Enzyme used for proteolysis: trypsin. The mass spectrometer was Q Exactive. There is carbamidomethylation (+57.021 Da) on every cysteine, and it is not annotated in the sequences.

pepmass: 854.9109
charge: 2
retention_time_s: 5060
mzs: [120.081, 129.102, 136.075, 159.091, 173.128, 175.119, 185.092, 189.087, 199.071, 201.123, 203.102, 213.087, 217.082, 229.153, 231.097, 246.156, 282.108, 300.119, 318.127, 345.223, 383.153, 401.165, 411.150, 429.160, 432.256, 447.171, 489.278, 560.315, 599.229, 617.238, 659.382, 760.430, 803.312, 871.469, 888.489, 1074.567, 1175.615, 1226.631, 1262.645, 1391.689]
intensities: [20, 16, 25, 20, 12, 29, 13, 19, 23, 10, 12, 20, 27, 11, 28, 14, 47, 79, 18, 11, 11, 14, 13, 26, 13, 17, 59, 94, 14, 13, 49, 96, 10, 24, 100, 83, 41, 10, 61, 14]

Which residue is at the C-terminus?
It is arginine (R).

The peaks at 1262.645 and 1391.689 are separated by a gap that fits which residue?
The peaks are 129.044 apart, matching glutamate (E) with residue mass 129.043.

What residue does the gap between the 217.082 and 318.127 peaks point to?
The match is threonine (T): gap 101.045, residue mass 101.048.

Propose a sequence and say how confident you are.
#1 DTTESTWQTVAGSVAR (high)

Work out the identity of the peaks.
mz,ion
159.091,Imm-W
173.128,int. TV-CO
175.119,y1
185.092,int. TT-H2O
189.087,a2
199.071,b2-H2O
201.123,int. TV
203.102,int. TT
213.087,int. TE-H2O
217.082,b2
231.097,int. TE
246.156,y2
300.119,b3-H2O
318.127,b3
345.223,y3
429.160,b4-H2O
432.256,y4
447.171,b4
489.278,y5
560.315,y6
617.238,b6-H2O
659.382,y7
760.430,y8
803.312,b7-H2O
871.469,y9-NH3
888.489,y9
1074.567,y10
1175.615,y11
1262.645,y12
1391.689,y13

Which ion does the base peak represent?
The peak at m/z 888.489 is y9: the last 9 residues (QTVAGSVAR), charge 1+.